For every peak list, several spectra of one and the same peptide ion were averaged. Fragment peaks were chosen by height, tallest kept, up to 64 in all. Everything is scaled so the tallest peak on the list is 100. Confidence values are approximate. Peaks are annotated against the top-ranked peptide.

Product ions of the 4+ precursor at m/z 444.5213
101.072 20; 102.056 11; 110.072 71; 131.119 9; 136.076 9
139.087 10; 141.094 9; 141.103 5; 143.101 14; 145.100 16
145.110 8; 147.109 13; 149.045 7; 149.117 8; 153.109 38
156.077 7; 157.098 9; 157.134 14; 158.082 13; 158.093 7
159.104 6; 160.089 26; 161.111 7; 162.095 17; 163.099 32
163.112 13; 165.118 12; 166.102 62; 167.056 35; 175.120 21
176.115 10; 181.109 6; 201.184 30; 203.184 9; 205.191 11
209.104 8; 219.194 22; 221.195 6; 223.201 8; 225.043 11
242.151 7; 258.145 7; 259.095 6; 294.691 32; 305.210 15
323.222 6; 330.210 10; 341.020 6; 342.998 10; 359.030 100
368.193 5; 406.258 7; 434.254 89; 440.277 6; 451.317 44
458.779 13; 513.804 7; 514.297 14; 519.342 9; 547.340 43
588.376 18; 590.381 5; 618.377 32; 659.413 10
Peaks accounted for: 451.317 (y1+ +K(+304.21)), 588.376 (y2+ +H), 294.691 (y2++), 659.413 (y3+ +A), 330.210 (y3++), 458.779 (y6++ +SGL), 434.254 (b1+ +(+304.21)-E), 547.340 (b2+ +L), 618.377 (b3+ +A), 513.804 (y7-H2O++), 514.297 (y7-NH3++), 406.258 (a1+), 519.342 (a2+), 590.381 (a3+), 242.151 (int(GLA)), 258.145 (int(SGL)), 101.072 (immonium Q), 102.056 (immonium E), 110.072 (immonium H), 305.210 (tag ion)
Plausible peptides:
* (+304.21)-ELALQSGLAHK(+304.21) (99%)
PTMs: an iTRAQ 8-plex tag on the N-terminus and an iTRAQ 8-plex tag on K11; Chemical formula: C65[13C]14H135N21[15N]2O22; Calculated mass: 1774.0562 Da; Source protein: Pyruvate kinase I (pykF, P0AD61); Residues the ladder does not order: L4-Q5, S6-L8

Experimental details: Species: Escherichia coli. MS/MS fragmentation: HCD.